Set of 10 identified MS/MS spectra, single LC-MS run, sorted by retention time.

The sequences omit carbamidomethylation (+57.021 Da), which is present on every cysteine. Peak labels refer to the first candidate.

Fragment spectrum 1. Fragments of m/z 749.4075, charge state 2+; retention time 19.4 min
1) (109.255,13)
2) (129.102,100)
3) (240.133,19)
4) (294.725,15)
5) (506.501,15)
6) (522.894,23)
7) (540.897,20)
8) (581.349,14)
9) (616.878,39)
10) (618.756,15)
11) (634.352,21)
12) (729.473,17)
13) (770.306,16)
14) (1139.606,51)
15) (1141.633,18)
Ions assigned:
- y5, 581.349
- y10, 1139.606
- y11 2+ +K, 634.352
- y1-H2O, 129.102
Leading candidate: TEKPAFDKPHTVK
ID confidence: 90%
Alternatives: -
Share of listed intensity explained: 47%
Measured neutral mass: 1496.800 Da

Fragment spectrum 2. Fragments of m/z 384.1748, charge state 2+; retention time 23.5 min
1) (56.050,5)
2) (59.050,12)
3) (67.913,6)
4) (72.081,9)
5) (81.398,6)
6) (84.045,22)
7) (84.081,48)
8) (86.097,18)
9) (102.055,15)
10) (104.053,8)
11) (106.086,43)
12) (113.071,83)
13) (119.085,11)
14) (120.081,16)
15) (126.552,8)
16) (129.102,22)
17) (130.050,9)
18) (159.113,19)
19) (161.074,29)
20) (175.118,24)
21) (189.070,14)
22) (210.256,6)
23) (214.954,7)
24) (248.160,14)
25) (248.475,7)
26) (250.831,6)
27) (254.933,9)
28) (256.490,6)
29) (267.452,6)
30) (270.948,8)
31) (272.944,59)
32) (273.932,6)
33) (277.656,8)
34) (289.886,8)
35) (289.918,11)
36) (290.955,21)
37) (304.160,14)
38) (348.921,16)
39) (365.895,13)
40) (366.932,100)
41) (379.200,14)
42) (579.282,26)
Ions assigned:
- y2 +TK, 248.160
- y3 +M, 379.200
- y5 +AE, 579.282
- b2 +GM, 189.070
- y1-H2O, 129.102
- a2, 161.074
- E-H2O immonium, 84.045
- K-NH3 immonium, 84.081
- E immonium, 102.055
- M immonium, 104.053
Leading candidate: GMAEMTK
ID confidence: 90%
Alternatives: -
Share of listed intensity explained: 27%
Measured neutral mass: 766.335 Da

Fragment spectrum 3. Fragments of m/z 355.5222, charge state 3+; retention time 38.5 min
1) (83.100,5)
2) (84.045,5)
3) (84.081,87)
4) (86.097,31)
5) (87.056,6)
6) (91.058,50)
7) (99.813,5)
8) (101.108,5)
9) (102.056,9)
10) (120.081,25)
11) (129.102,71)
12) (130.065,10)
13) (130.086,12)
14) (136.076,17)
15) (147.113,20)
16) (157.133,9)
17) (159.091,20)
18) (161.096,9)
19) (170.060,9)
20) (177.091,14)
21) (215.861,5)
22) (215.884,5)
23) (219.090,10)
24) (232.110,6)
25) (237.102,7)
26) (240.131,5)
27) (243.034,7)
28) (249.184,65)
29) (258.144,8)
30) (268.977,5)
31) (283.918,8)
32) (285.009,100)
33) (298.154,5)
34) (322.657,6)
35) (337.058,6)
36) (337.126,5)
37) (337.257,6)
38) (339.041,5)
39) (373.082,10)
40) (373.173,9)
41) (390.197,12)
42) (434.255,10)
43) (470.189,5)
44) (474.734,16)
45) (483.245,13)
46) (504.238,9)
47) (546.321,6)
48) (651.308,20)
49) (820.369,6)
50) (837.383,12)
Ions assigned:
- y1 +K, 147.113
- y3 +NE, 390.197
- y4 +N, 504.238
- y5 +F, 651.308
- y6 +W, 837.383
- y7 2+ +K, 483.245
- y1-H2O, 129.102
- y1-NH3, 130.086
- y2-H2O, 258.144
- y3-NH3, 373.173
- y7-NH3 2+, 474.734
- E-H2O immonium, 84.045
- K-NH3 immonium, 84.081
- N immonium, 87.056
- K immonium, 101.108
- E immonium, 102.056
- F immonium, 120.081
- W immonium, 159.091
Leading candidate: VKWFNNEK
ID confidence: 99%
Alternatives: -
Share of listed intensity explained: 44%
Measured neutral mass: 1063.545 Da

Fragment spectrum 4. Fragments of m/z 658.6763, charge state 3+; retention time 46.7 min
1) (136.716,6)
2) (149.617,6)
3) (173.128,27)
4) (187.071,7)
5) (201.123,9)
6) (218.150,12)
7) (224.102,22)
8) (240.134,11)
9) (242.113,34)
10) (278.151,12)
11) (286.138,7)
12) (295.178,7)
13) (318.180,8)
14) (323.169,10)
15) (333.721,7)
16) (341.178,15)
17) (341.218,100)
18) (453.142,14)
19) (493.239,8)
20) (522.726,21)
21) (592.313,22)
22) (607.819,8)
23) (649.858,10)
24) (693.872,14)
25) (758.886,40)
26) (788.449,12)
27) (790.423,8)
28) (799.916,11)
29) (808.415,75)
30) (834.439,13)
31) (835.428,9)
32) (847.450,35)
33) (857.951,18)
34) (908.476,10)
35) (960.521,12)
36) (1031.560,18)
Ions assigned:
- y2 +MK, 278.151
- y4 +NT, 493.239
- y5 +V, 592.313
- y7 +EI, 834.439
- y13 2+, 758.886
- y14 2+ +V, 808.415
- y15 2+ +V, 857.951
- y16 2+ +T, 908.476
- y14-NH3 2+, 799.916
- b3-H2O, 242.113
- b4-H2O, 341.178
Leading candidate: GTTVVMATHNKEIVNTMK
ID confidence: 90%
Alternatives: -
Share of listed intensity explained: 39%
Measured neutral mass: 1973.007 Da

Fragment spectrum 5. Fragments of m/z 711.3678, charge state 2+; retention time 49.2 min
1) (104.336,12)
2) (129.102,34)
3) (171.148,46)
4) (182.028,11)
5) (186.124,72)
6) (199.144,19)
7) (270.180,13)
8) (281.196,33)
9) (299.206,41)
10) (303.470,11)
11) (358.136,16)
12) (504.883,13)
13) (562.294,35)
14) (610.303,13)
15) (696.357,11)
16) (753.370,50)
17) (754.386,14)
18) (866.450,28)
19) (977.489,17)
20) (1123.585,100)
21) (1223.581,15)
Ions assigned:
- y6, 696.357
- y7 +G, 753.370
- y8 +I, 866.450
- y11 +NDQ, 1223.581
- b2 +VV, 199.144
- y1-H2O, 129.102
- y9-NH3, 977.489
- a2, 171.148
- int NDQ, 358.136
Leading candidate: VVNDQIGSPTYTK
ID confidence: 90%
Alternatives: -
Share of listed intensity explained: 39%
Measured neutral mass: 1420.721 Da

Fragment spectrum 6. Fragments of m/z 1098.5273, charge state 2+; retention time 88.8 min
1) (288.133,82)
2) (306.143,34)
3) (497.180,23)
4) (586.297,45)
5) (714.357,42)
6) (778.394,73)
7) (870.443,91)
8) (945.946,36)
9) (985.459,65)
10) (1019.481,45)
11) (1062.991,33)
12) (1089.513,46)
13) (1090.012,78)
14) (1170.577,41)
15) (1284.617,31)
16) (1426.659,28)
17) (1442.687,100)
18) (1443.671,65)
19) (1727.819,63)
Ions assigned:
- y4, 586.297
- y5 +Q, 714.357
- y7 +GV, 870.443
- y8 +D, 985.459
- y10 +GK, 1170.577
- y11 +N, 1284.617
- y13 +GT, 1442.687
- y14 2+ +L, 778.394
- y16 +GD, 1727.819
- y17 2+ +Y, 945.946
- y18 2+ +F, 1019.481
- y19 2+ +S, 1062.991
- b3 +ASF, 306.143
- b3-H2O, 288.133
- prec-H2O 2+, 1089.513
- prec-NH3 2+, 1090.012
Leading candidate: ASFYGDLGTNGKDGVQFYTR
ID confidence: 99%
Alternatives: -
Share of listed intensity explained: 89%
Measured neutral mass: 2195.040 Da

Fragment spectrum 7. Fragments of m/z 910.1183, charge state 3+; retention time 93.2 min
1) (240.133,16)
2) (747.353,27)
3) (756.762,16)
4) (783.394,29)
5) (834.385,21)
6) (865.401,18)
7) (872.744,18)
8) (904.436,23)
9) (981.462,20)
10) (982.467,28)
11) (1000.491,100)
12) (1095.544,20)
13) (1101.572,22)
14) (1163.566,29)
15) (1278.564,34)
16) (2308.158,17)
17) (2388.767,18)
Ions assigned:
- y7, 747.353
- y10 +PGV, 1000.491
- y11 +Y, 1163.566
- y12 +D, 1278.564
- b8, 834.385
- b9 +F, 981.462
- b14 2+, 783.394
- y10-H2O, 982.467
- prec-NH3 3+, 904.436
Leading candidate: IDGDKFSAFIVEKDYPGVSTGPEEK
ID confidence: 90%
Alternatives: -
Share of listed intensity explained: 68%
Measured neutral mass: 2727.333 Da

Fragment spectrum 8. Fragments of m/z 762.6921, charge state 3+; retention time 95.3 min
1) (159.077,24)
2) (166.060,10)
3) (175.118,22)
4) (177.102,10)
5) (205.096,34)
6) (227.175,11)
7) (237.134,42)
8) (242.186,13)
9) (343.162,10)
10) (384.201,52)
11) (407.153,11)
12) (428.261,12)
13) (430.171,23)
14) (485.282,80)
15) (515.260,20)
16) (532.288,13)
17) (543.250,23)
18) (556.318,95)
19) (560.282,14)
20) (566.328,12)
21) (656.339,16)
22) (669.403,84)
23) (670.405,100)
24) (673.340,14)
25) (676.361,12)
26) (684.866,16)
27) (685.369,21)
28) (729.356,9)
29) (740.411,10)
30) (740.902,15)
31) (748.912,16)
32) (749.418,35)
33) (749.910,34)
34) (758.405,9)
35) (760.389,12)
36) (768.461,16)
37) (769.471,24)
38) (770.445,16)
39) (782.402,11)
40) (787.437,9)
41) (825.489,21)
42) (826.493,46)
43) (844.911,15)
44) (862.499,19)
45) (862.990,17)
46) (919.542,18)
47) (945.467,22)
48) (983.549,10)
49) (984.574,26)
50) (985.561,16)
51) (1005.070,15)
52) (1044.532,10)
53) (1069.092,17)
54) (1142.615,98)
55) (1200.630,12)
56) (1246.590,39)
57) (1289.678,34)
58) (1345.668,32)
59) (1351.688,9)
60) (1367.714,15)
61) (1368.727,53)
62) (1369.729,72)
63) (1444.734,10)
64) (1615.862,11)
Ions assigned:
- y4, 566.328
- y6 +TD, 782.402
- y7 +Y, 945.467
- y8 +V, 1044.532
- y10 +SD, 1246.590
- y11 +V, 1345.668
- y11 2+, 673.340
- y12 +V, 1444.734
- b2 +SA, 159.077
Leading candidate: SAGGYYDQVVSDVYTDYQKK
ID confidence: 90%
Alternatives: -
Share of listed intensity explained: 11%
Measured neutral mass: 2285.054 Da
Apparently also in the isolation window: FGAGNILLKPASEGTGVIAGGPVR (3+, m/z 761.09): y1 175.118, b2 205.096, y4 428.261, y5 485.282, y6 556.318, b6 560.282, y7 669.403, y9 825.489

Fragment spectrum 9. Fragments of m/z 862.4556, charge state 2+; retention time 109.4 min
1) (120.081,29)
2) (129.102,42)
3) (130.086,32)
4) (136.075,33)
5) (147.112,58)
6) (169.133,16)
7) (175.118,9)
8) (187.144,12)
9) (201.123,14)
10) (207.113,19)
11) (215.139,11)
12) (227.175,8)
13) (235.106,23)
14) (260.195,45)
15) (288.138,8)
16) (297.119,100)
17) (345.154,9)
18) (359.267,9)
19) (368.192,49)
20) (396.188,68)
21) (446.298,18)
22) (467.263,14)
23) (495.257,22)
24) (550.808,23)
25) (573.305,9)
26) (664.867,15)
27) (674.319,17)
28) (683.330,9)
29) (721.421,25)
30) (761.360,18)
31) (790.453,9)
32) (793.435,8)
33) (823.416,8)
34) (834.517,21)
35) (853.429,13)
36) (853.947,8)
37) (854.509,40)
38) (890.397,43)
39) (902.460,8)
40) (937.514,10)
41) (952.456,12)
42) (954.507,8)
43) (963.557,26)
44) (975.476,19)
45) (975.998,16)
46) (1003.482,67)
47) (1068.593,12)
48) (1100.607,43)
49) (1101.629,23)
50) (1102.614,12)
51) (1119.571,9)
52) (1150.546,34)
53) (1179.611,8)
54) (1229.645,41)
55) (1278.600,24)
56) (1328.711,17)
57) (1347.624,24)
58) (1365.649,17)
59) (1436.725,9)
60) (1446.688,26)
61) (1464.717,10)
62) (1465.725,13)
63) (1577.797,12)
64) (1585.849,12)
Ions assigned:
- y1 +K, 147.112
- y2 +I, 260.195
- y3 +V, 359.267
- y4 +S, 446.298
- y6 +FQ, 721.421
- y7 +I, 834.517
- y8 +E, 963.557
- y9 +H, 1100.607
- y9 2+, 550.808
- y10 +E, 1229.645
- y11 +V, 1328.711
- y11 2+, 664.867
- b3 +[Gln->pyro-Glu]-QGQ, 297.119
- b4 +V, 396.188
- b5 +V, 495.257
- b7 +EH, 761.360
- b8 +E, 890.397
- b9 +I, 1003.482
- b10 +F, 1150.546
- b11 +Q, 1278.600
- b12 +S, 1365.649
- b12 2+, 683.330
- b13 +V, 1464.717
- b14 +I, 1577.797
- y1-H2O, 129.102
- y1-NH3, 130.086
- b12-H2O, 1347.624
- b12-H2O 2+, 674.319
- b13-H2O, 1446.688
- a4, 368.192
- a5, 467.263
- a13, 1436.725
- prec-NH3 2+, 853.947
- F immonium, 120.081
- b13 isotope, 1465.725
Leading candidate: [Gln->pyro-Glu]-QGQVVEHEIFQSVIK
ID confidence: 99%
Alternatives: -
Share of listed intensity explained: 72%
Measured neutral mass: 1722.897 Da

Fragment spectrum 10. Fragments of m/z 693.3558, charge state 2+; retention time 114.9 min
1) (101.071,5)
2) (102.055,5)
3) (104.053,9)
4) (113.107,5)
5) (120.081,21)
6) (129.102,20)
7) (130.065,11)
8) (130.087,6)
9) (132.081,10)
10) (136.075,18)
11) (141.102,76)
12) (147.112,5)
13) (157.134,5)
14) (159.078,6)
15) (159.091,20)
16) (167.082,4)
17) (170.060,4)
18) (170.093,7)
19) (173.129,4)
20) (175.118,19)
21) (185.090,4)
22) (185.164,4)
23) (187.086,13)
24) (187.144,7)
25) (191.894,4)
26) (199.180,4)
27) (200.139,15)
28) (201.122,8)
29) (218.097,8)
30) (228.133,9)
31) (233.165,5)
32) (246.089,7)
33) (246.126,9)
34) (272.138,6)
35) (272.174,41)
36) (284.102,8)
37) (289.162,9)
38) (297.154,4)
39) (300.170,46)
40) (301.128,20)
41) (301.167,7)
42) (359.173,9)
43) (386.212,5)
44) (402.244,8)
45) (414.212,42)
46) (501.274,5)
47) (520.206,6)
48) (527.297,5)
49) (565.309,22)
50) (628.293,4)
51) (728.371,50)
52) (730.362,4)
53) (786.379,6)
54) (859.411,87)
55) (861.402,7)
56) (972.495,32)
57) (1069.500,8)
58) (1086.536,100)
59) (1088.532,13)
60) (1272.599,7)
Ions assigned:
- y1 +R, 175.118
- y2 +N, 289.162
- y3 +L, 402.244
- y4 +Y, 565.309
- y5 +Y, 728.371
- y6 +M, 859.411
- y7 +I, 972.495
- y8 +N, 1086.536
- b2 +IW, 300.170
- b3 +N, 414.212
- b4 +I, 527.297
- y2-NH3, 272.138
- y9-NH3 2+, 628.293
- a2, 272.174
- int NI-CO, 200.139
- int NI, 228.133
- int WN, 301.128
- int NIM, 359.173
- M immonium, 104.053
- Y immonium, 136.075
- W immonium, 159.091
Leading candidate: IWNIMYYLNR
ID confidence: 99%
Alternatives: -
Share of listed intensity explained: 62%
Measured neutral mass: 1384.697 Da

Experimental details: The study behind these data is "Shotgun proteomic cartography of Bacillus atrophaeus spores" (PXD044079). The sample is from Bacillus atrophaeus ATCC 9372. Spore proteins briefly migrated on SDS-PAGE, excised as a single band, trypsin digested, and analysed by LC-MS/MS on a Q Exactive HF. Conditions of this sample: strain: ATCC 9372; material: spores; extract: SDS-PAGE single band, trypsin digest. Digest: trypsin. Which instrument? Q Exactive HF.